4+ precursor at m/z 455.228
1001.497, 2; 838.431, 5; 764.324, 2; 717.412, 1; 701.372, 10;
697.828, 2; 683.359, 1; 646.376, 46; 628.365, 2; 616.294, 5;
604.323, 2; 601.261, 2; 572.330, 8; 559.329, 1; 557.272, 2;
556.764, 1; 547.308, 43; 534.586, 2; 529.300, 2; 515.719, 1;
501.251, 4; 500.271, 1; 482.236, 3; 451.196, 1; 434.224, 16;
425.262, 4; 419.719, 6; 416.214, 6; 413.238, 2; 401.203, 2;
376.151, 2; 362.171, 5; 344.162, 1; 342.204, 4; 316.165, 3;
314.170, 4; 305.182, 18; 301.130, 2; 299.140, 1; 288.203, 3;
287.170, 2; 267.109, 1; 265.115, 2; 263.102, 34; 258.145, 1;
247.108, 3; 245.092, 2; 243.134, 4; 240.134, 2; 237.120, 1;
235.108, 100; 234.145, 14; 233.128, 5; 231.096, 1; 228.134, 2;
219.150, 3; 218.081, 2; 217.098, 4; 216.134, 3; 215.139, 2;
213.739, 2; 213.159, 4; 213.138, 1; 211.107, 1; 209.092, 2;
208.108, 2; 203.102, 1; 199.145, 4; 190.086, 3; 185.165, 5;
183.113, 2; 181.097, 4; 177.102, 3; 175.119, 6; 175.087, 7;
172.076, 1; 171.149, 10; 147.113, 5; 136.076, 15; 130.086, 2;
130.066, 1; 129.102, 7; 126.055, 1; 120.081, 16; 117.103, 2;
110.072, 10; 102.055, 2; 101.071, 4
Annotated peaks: 101.07 Imm-Q, 102.06 Imm-E, 110.07 Imm-H, 120.08 Imm-F, 136.08 Imm-Y, 171.15 a2, 175.12 y1, 199.15 b2, 288.20 y2, 344.16 internal PYT-H2O, 362.17 internal PYT, 419.72 y6++, 425.26 y3, 501.25 y7++, 556.76 y8-H2O++, 557.27 y8-H2O++ isotope, 572.33 y4, 616.29 y9++, 683.36 y5-H2O, 697.83 y10++, 701.37 y5, 838.43 y6, 1001.50 y7
Likeliest peptide: VVQPYTEYHEFHLR
Conf.: almost certain
Lower-ranked matches: none
Mods: none
Molecular formula: C85H120N22O23
Monoisotopic mass: 1816.8897 Da
Cleavages seen: 10 of 13
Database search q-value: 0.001
Observed mass: 1816.883 Da
Peptide ends: one end was not made by the enzyme

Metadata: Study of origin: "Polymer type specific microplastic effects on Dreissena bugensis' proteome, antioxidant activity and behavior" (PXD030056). Sample: Dreissena rostriformis bugensis. Digestion: trypsin. Acquisition was done on Q Exactive HF-X.